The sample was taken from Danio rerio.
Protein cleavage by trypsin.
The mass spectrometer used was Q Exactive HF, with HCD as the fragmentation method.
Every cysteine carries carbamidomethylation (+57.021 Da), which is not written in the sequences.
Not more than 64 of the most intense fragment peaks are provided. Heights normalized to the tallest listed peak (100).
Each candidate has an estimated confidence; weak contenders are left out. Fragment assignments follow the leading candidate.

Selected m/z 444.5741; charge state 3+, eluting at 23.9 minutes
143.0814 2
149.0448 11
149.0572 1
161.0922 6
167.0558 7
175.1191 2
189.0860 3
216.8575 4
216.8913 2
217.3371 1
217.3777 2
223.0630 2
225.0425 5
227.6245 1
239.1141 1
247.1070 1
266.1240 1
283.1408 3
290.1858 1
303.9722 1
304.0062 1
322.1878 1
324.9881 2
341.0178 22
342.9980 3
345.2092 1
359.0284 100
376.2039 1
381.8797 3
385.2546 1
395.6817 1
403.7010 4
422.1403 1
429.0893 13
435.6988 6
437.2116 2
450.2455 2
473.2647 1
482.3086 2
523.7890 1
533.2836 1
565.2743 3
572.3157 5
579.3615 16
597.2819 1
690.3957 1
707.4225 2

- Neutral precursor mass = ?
  The value is 1330.700 Da, the product of (m/z − 1.00728) and 3.

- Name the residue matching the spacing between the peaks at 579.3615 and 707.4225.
  The spacing comes out at 128.0610. That corresponds to glutamine (Q), residue mass 128.0586.

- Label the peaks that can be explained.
  175.12 = y1, 385.25 = y3, 482.31 = y4, 579.36 = y5, 290.19 = y5++, 707.42 = y6, 473.26 = y8++, 523.79 = y9++, 572.32 = y10++, 381.88 = y10+++, 189.09 = b2, 690.40 = y6-NH3, 161.09 = a2

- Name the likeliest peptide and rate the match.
  TSPTTHQPPPIR
Match confidence: 99%
Could also be: none in contention